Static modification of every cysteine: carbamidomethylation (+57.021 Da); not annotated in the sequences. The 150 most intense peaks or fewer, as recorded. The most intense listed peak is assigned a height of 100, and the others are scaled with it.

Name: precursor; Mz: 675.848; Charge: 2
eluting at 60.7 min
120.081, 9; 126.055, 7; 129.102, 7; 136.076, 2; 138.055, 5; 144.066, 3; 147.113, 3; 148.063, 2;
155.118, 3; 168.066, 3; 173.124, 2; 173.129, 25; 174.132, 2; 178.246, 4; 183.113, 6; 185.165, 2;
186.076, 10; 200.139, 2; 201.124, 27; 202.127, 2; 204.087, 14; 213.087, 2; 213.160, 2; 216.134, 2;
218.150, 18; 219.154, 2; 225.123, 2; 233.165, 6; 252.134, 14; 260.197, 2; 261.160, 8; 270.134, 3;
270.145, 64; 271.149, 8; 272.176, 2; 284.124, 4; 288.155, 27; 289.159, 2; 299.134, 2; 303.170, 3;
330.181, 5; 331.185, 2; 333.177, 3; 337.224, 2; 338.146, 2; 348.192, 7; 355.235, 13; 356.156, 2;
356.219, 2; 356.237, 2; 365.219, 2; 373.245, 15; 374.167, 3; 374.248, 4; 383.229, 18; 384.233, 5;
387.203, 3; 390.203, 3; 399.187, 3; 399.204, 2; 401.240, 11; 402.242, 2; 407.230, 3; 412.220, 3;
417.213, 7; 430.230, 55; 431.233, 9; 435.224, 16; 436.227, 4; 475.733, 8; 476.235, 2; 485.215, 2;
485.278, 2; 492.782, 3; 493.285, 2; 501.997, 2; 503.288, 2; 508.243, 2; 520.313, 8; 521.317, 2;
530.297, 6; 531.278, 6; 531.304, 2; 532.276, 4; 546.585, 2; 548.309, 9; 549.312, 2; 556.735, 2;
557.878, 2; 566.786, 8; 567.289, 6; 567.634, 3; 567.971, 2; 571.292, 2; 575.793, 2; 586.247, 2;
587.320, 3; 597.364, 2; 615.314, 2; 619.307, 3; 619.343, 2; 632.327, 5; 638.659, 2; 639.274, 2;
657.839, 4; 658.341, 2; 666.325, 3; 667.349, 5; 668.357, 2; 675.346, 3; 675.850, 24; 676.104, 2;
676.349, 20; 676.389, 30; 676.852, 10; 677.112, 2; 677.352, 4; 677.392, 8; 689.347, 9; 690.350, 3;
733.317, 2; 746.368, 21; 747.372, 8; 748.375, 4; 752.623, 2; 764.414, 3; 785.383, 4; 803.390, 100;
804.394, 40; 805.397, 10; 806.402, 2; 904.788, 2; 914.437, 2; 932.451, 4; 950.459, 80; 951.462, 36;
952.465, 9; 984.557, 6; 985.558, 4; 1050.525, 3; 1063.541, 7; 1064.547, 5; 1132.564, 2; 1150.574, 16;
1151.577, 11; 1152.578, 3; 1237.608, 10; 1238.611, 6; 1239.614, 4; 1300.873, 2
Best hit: ISSLFGGGTTPDAK (0.99)
Explained intensity: 78% | Protein: Hypoxia up-regulated protein 1 (HYOU1, Q9Y4L1) | Protein positions: 581-594 | Species: Homo sapiens | Observed mass: 1349.681 Da | Order not shown by the fragments: none
Ion assignments: 147.113 y1, 218.150 y2, 333.177 y3, 430.230 y4, 531.278 y5, 632.327 y6, 689.347 y7, 746.368 y8, 803.390 y9, 950.459 y10, 475.733 y10²⁺, 1063.541 y11, 1150.574 y12, 575.793 y12²⁺, 1237.608 y13, 619.307 y13²⁺, 201.124 b2, 288.155 b3, 401.240 b4, 548.309 b5, 129.102 y1-H2O, 200.139 y2-H2O, 412.220 y4-H2O, 785.383 y9-H2O, 932.451 y10-H2O, 1132.564 y12-H2O, 566.786 y12-H2O²⁺, 183.113 b2-H2O, 270.145 b3-H2O, 383.229 b4-H2O, 530.297 b5-H2O, 587.320 b6-H2O, 173.129 a2, 373.245 a4, 520.313 a5, 675.850 precursor²⁺, 213.087 internal-PD, 233.165 internal-LF-CO, 261.160 internal-LF, 284.124 internal-PDA, 330.181 internal-SLF-H2O, 348.192 internal-SLF, 435.224 internal-SSLF, 120.081 imm F, 174.132 a2 isotope, 202.127 b2 isotope, 219.154 y2 isotope, 271.149 b3-H2O isotope, 289.159 b3 isotope, 331.185 internal-SLF-H2O isotope, 374.248 a4 isotope, 384.233 b4-H2O isotope, 402.242 b4 isotope, 431.233 y4 isotope, 436.227 internal-SSLF isotope, 476.235 y10²⁺ isotope, 521.317 a5 isotope, 531.304 b5-H2O isotope, 532.276 y5 isotope, 549.312 b5 isotope, 567.289 y12-H2O²⁺ isotope, 676.349 precursor²⁺ isotope, 676.852 precursor²⁺ 2nd isotope, 677.352 precursor²⁺ 3rd isotope, 690.350 y7 isotope, 747.372 y8 isotope, 748.375 y8 2nd isotope, 804.394 y9 isotope, 805.397 y9 2nd isotope, 806.402 y9 3rd isotope, 951.462 y10 isotope, 952.465 y10 2nd isotope, 1064.547 y11 isotope, 1151.577 y12 isotope, 1152.578 y12 2nd isotope, 1238.611 y13 isotope, 1239.614 y13 2nd isotope

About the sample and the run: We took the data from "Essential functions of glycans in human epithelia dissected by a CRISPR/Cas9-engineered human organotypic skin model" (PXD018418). Organism of origin: Homo sapiens. The sample: run type: fraction series; strain: N/TERT-1 keratinocytes; material: cells; medium: Keratinocyte Serum-free Medium; extract: Jacalin LWAC O-GalNAc glycopeptide enrichment after neuraminidase; fraction: high pH fraction 4. Digestion was done with trypsin. Recorded on Orbitrap Fusion Lumos.